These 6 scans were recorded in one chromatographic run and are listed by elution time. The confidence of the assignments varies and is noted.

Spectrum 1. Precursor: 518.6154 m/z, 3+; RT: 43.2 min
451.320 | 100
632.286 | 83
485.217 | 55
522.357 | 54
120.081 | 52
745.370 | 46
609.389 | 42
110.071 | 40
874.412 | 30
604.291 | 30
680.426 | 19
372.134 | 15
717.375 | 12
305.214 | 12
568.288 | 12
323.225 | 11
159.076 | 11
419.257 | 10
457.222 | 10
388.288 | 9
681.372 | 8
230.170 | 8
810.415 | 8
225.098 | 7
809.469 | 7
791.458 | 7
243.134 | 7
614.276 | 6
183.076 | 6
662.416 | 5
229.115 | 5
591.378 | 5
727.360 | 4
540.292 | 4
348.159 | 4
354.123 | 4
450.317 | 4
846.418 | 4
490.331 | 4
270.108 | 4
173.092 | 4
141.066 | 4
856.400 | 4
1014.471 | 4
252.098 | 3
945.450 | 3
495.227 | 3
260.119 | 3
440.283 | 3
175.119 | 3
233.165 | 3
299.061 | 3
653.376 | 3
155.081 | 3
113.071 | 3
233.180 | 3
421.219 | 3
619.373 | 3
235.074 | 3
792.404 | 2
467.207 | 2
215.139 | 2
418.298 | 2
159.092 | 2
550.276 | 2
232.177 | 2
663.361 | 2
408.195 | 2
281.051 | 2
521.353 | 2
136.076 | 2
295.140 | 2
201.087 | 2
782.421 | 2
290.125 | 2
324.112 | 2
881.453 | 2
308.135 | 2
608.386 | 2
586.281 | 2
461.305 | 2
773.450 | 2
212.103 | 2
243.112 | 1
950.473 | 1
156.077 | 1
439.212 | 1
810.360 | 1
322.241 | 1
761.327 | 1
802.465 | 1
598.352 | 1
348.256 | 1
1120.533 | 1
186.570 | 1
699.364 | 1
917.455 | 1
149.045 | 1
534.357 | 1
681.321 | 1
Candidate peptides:
1. HSM(+15.99)LFIEASAK(+304.21) (secure)
Fragment ions:
immonium H	110.071
immonium F	120.081
AS-H2O internal	141.066
AS internal	159.076
EA-CO internal	173.092
EA-H2O internal	183.076
b3++	186.570
EA internal	201.087
IE-CO internal	215.139
b2	225.098
SM(+15.99) internal	235.074
b4++	243.112
IE internal	243.134
whole tag	305.214
b3-CH4SO	308.135
SM(+15.99)L internal	348.159
b3-H2O	354.123
b3	372.134
M(+15.99)LF internal	408.195
b4-CH4SO	421.219
y1	451.320
a4	457.222
b4-H2O	467.207
b4	485.217
SM(+15.99)LF internal	495.227
y2	522.357
b5-CH4SO	568.288
y3-H2O	591.378
a5	604.291
y3	609.389
b5-H2O	614.276
b5	632.286
y4-H2O	662.416
y4	680.426
b6-CH4SO	681.372
a6	717.375
b6-H2O	727.360
b6	745.370
y5-H2O	791.458
y5	809.469
b7-CH4SO	810.415
a7	846.418
b7-H2O	856.400
b7	874.412
b8-CH4SO	881.453
a8	917.455
b8	945.450
b9-H2O	1014.471

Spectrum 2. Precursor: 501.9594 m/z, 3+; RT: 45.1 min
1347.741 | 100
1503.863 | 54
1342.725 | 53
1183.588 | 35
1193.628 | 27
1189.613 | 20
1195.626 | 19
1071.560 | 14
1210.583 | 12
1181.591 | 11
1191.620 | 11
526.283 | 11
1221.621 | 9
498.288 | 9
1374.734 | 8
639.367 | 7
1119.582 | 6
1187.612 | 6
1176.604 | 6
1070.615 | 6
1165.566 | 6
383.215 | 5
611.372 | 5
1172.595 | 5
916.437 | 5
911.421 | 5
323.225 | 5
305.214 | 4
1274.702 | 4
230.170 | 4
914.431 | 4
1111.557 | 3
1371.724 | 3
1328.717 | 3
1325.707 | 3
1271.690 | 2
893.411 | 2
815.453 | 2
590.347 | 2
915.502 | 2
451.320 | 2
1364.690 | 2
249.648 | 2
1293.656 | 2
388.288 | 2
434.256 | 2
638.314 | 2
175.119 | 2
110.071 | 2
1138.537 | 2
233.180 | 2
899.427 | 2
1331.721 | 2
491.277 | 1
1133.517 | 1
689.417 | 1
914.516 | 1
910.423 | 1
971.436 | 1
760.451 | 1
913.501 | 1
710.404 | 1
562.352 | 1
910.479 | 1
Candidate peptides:
1. (+304.21)-EGVVAAAEK(+304.21) and a sodium ion in place of a proton (+21.982 Da), position not fixed by the fragments (uncertain)
Fragment ions:
whole tag	305.214
b1	434.256
y1	451.320
b2	491.277
y7-H2O++	498.288
a3	562.352
b3	590.347
b4	689.417
b5	760.451
y5	815.453
y6	914.516
y8	1070.615
prec	1503.863

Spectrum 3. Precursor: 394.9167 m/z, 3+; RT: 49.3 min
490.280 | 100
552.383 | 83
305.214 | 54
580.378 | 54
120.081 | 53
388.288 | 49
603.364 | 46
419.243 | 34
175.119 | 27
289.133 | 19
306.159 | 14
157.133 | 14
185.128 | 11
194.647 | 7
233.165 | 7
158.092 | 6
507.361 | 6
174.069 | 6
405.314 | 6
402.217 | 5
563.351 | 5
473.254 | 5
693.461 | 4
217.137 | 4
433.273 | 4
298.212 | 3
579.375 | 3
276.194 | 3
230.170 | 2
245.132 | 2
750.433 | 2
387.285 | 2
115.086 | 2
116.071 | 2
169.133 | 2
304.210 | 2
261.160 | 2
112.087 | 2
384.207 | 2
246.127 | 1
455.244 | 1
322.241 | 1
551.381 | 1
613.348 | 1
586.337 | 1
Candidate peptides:
1. K(+304.21)FLALMR (probable)
Fragment ions:
immonium R-NH3	112.087
immonium F	120.081
LA-CO internal	157.133
y1-NH3	158.092
y1	175.119
LA internal	185.128
LM-CO internal	217.137
FL-CO internal	233.165
LM internal	245.132
FL internal	261.160
y2-NH3	289.133
LAL internal	298.212
whole tag	305.214
y2	306.159
y3-NH3	402.217
a1	405.314
y3	419.243
y4-NH3	473.254
y4	490.280
a2	552.383
b2-NH3	563.351
b2	580.378
y5-NH3	586.337
y5	603.364
b3	693.461
y6	750.433

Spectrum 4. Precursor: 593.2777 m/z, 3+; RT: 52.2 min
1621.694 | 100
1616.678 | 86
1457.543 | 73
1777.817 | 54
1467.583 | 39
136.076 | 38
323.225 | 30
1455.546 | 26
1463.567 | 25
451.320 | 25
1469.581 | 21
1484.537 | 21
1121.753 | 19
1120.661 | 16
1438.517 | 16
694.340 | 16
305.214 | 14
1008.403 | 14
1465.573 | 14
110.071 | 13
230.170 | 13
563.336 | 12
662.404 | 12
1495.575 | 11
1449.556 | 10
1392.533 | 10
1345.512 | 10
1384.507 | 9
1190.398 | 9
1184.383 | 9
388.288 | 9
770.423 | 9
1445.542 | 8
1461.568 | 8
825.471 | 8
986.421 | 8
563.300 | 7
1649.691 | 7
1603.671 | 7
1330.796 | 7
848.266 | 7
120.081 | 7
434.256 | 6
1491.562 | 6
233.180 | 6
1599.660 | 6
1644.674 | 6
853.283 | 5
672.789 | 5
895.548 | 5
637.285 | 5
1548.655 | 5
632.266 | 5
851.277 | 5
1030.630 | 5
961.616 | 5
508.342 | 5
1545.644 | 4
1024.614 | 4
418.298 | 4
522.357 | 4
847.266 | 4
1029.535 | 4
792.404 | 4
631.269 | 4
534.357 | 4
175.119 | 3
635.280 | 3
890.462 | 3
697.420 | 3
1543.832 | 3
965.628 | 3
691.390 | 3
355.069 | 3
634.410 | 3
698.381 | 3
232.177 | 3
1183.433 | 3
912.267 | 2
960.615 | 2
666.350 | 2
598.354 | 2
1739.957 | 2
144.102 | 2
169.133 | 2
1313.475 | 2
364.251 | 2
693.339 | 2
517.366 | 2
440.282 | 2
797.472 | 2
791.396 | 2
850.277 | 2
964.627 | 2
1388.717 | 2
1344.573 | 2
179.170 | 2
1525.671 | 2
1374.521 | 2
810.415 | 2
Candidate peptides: no confident match

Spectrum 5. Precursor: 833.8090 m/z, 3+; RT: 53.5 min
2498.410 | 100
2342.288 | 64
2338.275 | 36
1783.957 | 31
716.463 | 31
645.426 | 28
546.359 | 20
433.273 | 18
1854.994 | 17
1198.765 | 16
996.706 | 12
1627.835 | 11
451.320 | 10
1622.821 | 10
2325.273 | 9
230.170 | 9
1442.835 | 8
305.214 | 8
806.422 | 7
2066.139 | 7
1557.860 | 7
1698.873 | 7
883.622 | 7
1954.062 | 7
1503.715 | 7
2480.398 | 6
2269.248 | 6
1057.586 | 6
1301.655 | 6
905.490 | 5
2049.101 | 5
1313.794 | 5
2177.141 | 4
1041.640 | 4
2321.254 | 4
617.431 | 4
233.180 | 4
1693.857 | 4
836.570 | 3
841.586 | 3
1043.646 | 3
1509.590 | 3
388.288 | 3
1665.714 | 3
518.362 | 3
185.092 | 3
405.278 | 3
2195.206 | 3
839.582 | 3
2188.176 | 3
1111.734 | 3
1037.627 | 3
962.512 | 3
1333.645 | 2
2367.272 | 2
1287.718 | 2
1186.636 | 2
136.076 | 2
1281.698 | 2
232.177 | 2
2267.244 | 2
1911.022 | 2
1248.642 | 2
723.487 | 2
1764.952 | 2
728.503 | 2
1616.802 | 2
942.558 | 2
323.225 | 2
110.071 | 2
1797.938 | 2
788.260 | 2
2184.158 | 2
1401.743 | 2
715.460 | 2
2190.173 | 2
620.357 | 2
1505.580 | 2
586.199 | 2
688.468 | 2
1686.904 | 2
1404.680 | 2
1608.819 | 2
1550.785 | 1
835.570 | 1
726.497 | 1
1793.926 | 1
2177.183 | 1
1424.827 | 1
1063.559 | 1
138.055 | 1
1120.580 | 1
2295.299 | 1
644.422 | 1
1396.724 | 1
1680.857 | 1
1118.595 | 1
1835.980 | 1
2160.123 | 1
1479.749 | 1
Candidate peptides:
1. (+304.21)-QLVAPEDEDSDIK(+304.21)K(+304.21) (secure)
Fragment ions:
whole tag	305.214
a1	405.278
b1	433.273
y1	451.320
a2	518.362
b2	546.359
PEDED internal	586.199
a3	617.431
b3	645.426
a4	688.468
b4	716.463
y2	883.622
b6	942.558
y3	996.706
b7	1057.586
y4	1111.734
b8	1186.636
y5	1198.765
b9	1301.655
y6	1313.794
y7-H2O	1424.827
y7	1442.835
b11	1503.715
y8	1557.860
b12	1616.802
y9	1686.904
y10	1783.957
y11	1854.994
y12	1954.062
b13	2049.101

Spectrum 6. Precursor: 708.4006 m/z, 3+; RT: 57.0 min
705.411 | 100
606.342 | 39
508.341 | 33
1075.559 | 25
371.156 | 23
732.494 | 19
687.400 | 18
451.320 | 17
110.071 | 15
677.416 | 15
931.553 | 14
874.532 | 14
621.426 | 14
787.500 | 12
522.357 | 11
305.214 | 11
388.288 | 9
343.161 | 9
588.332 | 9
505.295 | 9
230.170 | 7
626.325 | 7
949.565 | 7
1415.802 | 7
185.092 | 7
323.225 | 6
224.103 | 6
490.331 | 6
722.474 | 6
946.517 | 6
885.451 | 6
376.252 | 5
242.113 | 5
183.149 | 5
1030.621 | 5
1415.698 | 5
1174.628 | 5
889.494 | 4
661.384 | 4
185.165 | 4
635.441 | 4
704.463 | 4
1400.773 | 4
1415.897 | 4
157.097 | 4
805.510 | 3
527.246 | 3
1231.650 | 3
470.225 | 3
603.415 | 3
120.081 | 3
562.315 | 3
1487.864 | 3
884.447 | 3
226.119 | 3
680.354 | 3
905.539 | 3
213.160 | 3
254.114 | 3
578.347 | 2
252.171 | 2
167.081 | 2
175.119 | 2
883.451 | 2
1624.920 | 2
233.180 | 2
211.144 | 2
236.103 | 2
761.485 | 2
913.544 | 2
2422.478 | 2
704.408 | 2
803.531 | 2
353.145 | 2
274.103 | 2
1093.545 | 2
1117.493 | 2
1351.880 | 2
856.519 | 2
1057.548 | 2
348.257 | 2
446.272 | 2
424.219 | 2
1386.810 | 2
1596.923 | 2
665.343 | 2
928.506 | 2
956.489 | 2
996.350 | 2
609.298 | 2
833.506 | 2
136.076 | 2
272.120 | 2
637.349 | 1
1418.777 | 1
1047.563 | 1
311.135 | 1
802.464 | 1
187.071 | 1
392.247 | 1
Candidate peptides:
1. (+304.21)-AETVPSGEVGST(-18.01)TLGK(+304.21) (favoured)
Fragment ions:
VG internal	157.097
PS-H2O internal	167.081
PS internal	185.092
GE internal	187.071
PSG-H2O internal	224.103
PSG internal	242.113
SGE internal	274.103
whole tag	305.214
GEVG internal	343.161
a1	348.257
PSGE internal	371.156
b1	376.252
y1	451.320
PSGEV internal	470.225
y2-H2O	490.331
b2	505.295
y2	508.341
PSGEVG internal	527.246
a3	578.347
b3-H2O	588.332
y3-H2O	603.415
b3	606.342
y3	621.426
a4	677.416
b4-H2O	687.400
y4-H2O	704.463
b4	705.411
y4	722.474
y5-H2O	787.500
b5	802.464
y5	805.510
y6-H2O	874.532
b6	889.494
b7-H2O	928.506
y7-H2O	931.553
b7	946.517
y7	949.565
y8-H2O	1030.621
a8	1047.563
b8-H2O	1057.548
b8	1075.559
b9	1174.628
b10	1231.650
y12-H2O	1400.773
y12	1418.777

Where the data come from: Sample organism: Rattus norvegicus. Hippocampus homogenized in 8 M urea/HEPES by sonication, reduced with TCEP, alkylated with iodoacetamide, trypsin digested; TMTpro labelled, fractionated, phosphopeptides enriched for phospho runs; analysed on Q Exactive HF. The sample: material: hippocampus; time: young adult (8 weeks old at start); tmt mix: ethanol gavage and water gavage rats; fraction: 21. For digestion, trypsin was used. Note that the instrument was Q Exactive HF.